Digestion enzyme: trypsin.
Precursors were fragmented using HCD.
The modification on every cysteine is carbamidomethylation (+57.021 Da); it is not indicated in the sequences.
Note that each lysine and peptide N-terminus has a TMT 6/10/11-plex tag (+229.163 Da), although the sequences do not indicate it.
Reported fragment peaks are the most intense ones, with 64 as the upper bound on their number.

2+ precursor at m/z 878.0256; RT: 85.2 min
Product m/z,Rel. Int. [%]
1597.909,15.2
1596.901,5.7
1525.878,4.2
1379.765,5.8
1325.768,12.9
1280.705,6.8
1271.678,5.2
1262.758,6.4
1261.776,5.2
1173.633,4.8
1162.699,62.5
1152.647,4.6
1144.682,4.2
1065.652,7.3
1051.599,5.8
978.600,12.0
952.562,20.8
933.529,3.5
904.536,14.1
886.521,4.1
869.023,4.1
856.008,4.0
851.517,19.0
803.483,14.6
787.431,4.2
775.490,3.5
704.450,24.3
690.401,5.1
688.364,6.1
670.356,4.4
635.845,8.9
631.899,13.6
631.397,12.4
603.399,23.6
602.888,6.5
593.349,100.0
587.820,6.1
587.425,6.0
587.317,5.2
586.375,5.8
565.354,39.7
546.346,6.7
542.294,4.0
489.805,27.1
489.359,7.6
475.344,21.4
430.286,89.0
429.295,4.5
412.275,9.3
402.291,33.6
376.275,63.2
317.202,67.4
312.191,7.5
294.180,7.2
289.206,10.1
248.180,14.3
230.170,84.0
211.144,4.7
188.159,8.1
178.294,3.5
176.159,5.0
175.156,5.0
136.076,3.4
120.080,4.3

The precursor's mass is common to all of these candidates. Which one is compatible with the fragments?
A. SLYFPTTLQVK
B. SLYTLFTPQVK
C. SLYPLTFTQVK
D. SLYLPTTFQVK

Best fit: C
Count the b and y ions that match: 11 for A, 11 for B, 19 for C and 15 for D.

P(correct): 0.99
Matched peaks: 376.275: y1; 475.344: y2; 603.399: y3; 704.450: y4; 851.517: y5; 952.562: y6; 1065.652: y7; 1162.699: y8; 1325.768: y9; 317.202: b1; 430.286: b2; 593.349: b3; 690.401: b4; 803.483: b5; 904.536: b6; 1051.599: b7; 1152.647: b8; 1280.705: b9; 1379.765: b10; 586.375: y3-NH3; 1144.682: y8-H2O; 412.275: b2-H2O; 886.521: b6-H2O; 289.206: a1; 402.291: a2; 565.354: a3; 775.490: a5; 869.023: p-H2O++; 211.144: PL internal; 294.180: PLT-H2O internal; 312.191: PLT internal; 688.364: PLTFTQ internal; 120.080: imm F; 136.076: imm Y; 230.170: cleaved tag